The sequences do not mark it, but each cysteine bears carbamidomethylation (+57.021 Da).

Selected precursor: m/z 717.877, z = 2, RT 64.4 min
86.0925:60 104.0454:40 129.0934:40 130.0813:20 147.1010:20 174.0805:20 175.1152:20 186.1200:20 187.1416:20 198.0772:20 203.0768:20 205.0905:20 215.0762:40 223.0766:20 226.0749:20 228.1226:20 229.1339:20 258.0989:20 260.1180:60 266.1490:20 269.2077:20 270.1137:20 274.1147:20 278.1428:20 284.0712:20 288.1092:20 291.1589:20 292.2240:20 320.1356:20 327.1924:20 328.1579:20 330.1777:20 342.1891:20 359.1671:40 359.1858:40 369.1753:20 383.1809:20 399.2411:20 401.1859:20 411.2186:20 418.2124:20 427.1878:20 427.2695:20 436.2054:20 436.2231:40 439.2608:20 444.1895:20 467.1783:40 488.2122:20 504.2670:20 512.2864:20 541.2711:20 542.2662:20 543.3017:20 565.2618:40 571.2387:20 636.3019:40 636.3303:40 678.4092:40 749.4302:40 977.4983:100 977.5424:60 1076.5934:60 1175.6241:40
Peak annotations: y4 = 436.2231 | y5 +E = 565.2618 | y6 +A = 636.3019 | y9 +IDI = 977.4983 | y11 +VV = 1175.6241 | y4-H2O = 418.2124
Suggested sequence: GAMVVIDIAESAMK
Assignment confidence: 0.90
Mods: none; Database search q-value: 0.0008; Protein: Flagellin A (flaA, P0A0S1); Organism: Helicobacter pylori; Residues the ladder does not order: G1-M3, I6-I8, S11-K14

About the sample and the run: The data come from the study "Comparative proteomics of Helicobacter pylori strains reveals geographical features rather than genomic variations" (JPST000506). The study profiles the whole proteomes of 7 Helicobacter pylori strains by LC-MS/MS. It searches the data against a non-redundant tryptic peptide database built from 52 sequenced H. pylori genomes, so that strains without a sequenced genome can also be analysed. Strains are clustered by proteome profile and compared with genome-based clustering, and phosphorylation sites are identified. The sample: organism: Helicobacter pylori. Proteins were digested with trypsin.